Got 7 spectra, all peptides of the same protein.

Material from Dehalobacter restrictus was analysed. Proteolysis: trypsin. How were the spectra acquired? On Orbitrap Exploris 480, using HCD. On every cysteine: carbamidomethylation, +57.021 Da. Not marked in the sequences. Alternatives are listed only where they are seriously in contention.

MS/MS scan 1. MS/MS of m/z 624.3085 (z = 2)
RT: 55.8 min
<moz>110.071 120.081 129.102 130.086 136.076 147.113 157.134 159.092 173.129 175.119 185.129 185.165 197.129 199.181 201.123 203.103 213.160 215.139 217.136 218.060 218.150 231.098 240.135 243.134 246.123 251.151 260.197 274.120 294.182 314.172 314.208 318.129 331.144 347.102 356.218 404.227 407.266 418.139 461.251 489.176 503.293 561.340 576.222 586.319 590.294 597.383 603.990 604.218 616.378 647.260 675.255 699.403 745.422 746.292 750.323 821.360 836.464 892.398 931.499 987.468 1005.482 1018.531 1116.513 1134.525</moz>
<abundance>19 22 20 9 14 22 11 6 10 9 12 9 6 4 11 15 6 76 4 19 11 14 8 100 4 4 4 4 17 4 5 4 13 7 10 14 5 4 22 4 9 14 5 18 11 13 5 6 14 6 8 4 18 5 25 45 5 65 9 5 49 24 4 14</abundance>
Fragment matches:
129.102 → y1-H2O+
130.086 → y1-NH3+
147.113 → y1+
157.134 → int(IA-CO)
159.092 → W immonium
185.129 → int(IA)
201.123 → y2-NH3+
215.139 → a2+
218.150 → y2+
243.134 → b2+
314.172 → int(EIA)
347.102 → int(CEG)
356.218 → b3+
404.227 → y3+
418.139 → int(ACEG)
461.251 → y4+
590.294 → y5+
750.323 → y6+
821.360 → y7+
892.398 → y8+
987.468 → y9-H2O+
1005.482 → y9+
1116.513 → y10-H2O+
1134.525 → y10+
Peptide matches:
1. IEIAACEGWAK (99%)

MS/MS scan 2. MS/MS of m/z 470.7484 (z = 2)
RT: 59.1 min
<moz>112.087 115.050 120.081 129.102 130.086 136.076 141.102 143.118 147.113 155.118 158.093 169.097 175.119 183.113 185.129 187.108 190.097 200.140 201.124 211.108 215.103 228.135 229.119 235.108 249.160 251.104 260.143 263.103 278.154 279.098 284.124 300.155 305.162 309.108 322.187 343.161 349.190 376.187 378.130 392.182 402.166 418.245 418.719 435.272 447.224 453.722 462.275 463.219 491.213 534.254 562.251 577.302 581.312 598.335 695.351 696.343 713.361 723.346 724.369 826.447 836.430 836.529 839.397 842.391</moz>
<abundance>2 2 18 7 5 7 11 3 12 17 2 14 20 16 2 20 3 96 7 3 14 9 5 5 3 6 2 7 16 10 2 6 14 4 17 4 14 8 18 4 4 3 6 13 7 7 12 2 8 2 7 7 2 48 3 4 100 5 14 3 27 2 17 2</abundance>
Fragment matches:
112.087 → R-NH3 immonium
120.081 → F immonium
136.076 → Y immonium
158.093 → y1-NH3+
175.119 → y1+
200.140 → a2+
201.124 → int(ID-CO)
211.108 → b2-NH3+
228.135 → b2+
229.119 → int(ID)
251.104 → int(DY-CO)
279.098 → int(DY)
305.162 → y2-NH3+
322.187 → y2+
343.161 → b3+
392.182 → int(IDY)
418.245 → y3-NH3+
435.272 → y3+
581.312 → y4-NH3+
598.335 → y4+
695.351 → y5-H2O+
696.343 → y5-NH3+
713.361 → y5+
826.447 → y6+
Peptide matches:
1. NIDYIFR (99%)

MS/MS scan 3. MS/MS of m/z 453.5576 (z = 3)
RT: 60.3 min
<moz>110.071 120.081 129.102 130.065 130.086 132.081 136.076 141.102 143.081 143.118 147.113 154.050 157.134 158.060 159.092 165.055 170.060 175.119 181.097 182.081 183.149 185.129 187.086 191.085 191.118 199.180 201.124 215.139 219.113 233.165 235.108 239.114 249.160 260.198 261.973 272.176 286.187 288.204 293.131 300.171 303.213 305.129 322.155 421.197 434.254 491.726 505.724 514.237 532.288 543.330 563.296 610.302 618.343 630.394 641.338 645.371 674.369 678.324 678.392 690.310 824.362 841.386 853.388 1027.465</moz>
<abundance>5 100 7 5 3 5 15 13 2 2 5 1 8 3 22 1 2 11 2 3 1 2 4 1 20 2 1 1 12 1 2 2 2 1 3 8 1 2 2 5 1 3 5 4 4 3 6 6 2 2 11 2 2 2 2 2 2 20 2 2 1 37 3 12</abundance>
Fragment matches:
120.081 → F immonium
136.076 → Y immonium
157.134 → int(AL-CO)
159.092 → W immonium
175.119 → y1+
185.129 → int(AL)
191.118 → a2+
219.113 → b2+
272.176 → int(LW-CO)
286.187 → y2-NH3+
300.171 → int(LW)
303.213 → y2+
421.197 → y6++
434.254 → y3+
505.724 → y7-NH3++
514.237 → y7++
563.296 → y4+
678.324 → y5+
824.362 → y6-NH3+
841.386 → y6+
1027.465 → y7+
Peptide matches:
1. FALWYDEMKR (99%)

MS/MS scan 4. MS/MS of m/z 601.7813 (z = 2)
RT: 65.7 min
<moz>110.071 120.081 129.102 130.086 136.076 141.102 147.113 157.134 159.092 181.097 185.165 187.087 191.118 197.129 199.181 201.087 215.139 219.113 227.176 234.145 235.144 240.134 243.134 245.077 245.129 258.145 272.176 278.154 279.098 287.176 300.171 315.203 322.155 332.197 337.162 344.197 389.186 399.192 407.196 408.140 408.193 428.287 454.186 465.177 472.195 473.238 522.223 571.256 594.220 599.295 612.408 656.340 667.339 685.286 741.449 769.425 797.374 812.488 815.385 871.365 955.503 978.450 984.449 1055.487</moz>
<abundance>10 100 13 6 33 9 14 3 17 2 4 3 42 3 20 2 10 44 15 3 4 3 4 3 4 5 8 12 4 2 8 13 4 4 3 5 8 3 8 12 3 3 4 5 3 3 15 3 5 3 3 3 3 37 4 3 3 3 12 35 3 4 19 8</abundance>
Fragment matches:
120.081 → F immonium
129.102 → y1-H2O+
130.086 → y1-NH3+
136.076 → Y immonium
147.113 → y1+
159.092 → W immonium
191.118 → a2+
219.113 → b2+
245.077 → int(DE)
272.176 → int(LW-CO)
278.154 → y2+
279.098 → int(YD)
300.171 → int(LW)
332.197 → b3+
389.186 → y3-H2O+
407.196 → y3+
408.140 → int(YDE)
465.177 → int(WYD)
522.223 → y4+
594.220 → int(WYDE)
685.286 → y5+
871.365 → y6+
984.449 → y7+
1055.487 → y8+
Peptide matches:
1. FALWYDEMK (99%)

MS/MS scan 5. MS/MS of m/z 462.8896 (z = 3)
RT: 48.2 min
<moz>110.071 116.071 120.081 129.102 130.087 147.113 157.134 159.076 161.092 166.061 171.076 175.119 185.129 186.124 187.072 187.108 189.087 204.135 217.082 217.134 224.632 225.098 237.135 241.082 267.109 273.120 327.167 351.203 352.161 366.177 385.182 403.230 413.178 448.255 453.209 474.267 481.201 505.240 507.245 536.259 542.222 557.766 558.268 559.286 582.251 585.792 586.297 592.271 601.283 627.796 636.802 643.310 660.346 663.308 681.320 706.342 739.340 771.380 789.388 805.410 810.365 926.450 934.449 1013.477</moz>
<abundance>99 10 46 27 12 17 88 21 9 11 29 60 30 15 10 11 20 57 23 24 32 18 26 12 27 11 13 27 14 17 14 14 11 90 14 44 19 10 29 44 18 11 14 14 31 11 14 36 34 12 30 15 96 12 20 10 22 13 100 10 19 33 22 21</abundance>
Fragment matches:
110.071 → H immonium
120.081 → F immonium
129.102 → y1-H2O+
130.087 → y1-NH3+
147.113 → y1+
186.124 → y2-H2O+
187.108 → y2-NH3+
189.087 → a2+
204.135 → y2+
217.082 → b2+
224.632 → y4++
237.135 → int(VH)
267.109 → int(HE)
351.203 → y3+
352.161 → int(DVH)
366.177 → int(VHE)
448.255 → y4+
453.209 → b4+
481.201 → int(DVHE)
536.259 → y9++
559.286 → y5-H2O+
582.251 → b5+
585.792 → y10++
586.297 → y10++ isotope
592.271 → b10++
643.310 → y11++
663.308 → b6-H2O+
681.320 → b6+
706.342 → y6+
805.410 → y7+
810.365 → b7+
934.449 → y8+
Peptide matches:
1. TDVHEVEEPFGK (99%)
Likely also present: LASTSHEWALDR (3+, m/z 462.57): y1+ 175.119, b2+ 185.129, y3+ 403.230, y4+ 474.267, y5+ 660.346, y6+ 789.388, y7+ 926.450, y8+ 1013.477

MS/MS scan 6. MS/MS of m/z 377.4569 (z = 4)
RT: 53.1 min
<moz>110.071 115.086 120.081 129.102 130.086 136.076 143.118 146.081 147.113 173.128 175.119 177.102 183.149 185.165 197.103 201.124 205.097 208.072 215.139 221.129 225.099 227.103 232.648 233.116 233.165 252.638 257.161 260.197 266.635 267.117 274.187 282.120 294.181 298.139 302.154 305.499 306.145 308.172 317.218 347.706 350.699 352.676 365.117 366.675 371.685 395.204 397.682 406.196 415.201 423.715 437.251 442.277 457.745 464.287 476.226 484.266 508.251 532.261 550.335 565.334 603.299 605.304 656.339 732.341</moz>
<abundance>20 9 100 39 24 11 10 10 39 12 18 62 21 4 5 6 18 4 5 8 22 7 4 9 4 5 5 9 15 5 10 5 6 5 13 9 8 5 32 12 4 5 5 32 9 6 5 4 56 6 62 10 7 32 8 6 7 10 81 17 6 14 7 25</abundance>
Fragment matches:
110.071 → H immonium
120.081 → F immonium
129.102 → y1-H2O+
130.086 → y1-NH3+
147.113 → y1+
177.102 → int(FG-CO)
197.103 → a2+
205.097 → int(FG)
215.139 → int(IT)
225.099 → b2+
227.103 → int(EP)
232.648 → y4++
260.197 → y2+
266.635 → b5++
282.120 → b3+
298.139 → int(AEP)
302.154 → b6++
306.145 → int(TFG)
308.172 → int(HGI)
317.218 → y3+
366.675 → b7++
395.204 → b4+
406.196 → b8-H2O++
415.201 → b8++
464.287 → y4+
532.261 → b5+
565.334 → y5+
603.299 → b6+
732.341 → b7+
Peptide matches:
1. SHGIHAEPITFGLK (99%)

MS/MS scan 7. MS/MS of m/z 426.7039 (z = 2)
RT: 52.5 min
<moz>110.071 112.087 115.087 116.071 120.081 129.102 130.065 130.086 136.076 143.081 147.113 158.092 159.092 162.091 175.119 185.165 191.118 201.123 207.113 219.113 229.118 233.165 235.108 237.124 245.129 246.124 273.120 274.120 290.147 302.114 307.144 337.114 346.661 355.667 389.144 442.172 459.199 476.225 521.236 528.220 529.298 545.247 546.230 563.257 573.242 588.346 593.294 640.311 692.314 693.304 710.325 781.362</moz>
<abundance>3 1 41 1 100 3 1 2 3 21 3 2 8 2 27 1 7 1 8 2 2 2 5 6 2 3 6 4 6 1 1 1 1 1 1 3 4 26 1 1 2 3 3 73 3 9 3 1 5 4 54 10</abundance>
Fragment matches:
112.087 → R-NH3 immonium
115.087 → a2+
120.081 → F immonium
143.081 → b2+
158.092 → y1-NH3+
159.092 → W immonium
175.119 → y1+
191.118 → int(AF-CO)
207.113 → int(FS-CO)
219.113 → int(AF)
235.108 → int(FS)
246.124 → int(SW-CO)
273.120 → y2-NH3+
274.120 → int(SW)
290.147 → b3+
302.114 → int(WD)
346.661 → y5-H2O++
355.667 → y5++
389.144 → int(SWD)
459.199 → y3-NH3+
476.225 → y3+
545.247 → b5-H2O+
546.230 → y4-NH3+
563.257 → b5+
692.314 → y5-H2O+
693.304 → y5-NH3+
710.325 → y5+
781.362 → y6+
Peptide matches:
1. AAFSWDR (99%)

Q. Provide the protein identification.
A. Adenylosuccinate lyase (GQ588_05365, A0A857DIE7).

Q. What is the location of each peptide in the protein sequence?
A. IEIAACEGWAK (26-36), AAFSWDR (52-58), SHGIHAEPITFGLK (140-153), FALWYDEMK (154-162), FALWYDEMKR (154-163), TDVHEVEEPFGK (246-257), NIDYIFR (420-426).

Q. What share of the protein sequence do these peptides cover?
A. Residue count: 61 covered of 432 total (14%).